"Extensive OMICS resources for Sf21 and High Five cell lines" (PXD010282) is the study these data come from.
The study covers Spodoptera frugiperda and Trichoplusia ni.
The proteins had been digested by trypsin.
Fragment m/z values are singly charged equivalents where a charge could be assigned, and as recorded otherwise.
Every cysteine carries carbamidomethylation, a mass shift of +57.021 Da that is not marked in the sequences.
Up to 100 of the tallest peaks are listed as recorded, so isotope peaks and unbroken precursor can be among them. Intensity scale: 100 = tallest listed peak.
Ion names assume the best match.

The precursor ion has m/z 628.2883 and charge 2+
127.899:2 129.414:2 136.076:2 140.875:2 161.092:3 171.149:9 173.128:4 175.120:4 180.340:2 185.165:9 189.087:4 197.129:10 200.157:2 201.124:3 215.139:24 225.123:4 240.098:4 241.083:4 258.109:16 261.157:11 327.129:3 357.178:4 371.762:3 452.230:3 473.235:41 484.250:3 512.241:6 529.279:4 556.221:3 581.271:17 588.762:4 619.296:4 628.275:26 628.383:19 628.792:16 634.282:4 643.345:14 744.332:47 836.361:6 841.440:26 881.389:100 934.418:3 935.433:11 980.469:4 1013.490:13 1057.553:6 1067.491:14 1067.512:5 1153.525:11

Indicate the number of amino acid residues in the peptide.
Residue count: 10.

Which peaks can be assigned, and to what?
mz,ion
136.076,imm Y
161.092,a2
175.120,y1
189.087,b2
258.109,b3-H2O
357.178,b4-H2O
452.230,y3
484.250,a5
512.241,b5
581.271,y4
744.332,y5
881.389,y6
980.469,y7
1067.491,y8

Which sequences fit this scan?
1. TSSVHYENYR 0.99

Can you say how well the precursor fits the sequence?
With a calculated m/z of 628.2887, the error comes to -0.7 ppm.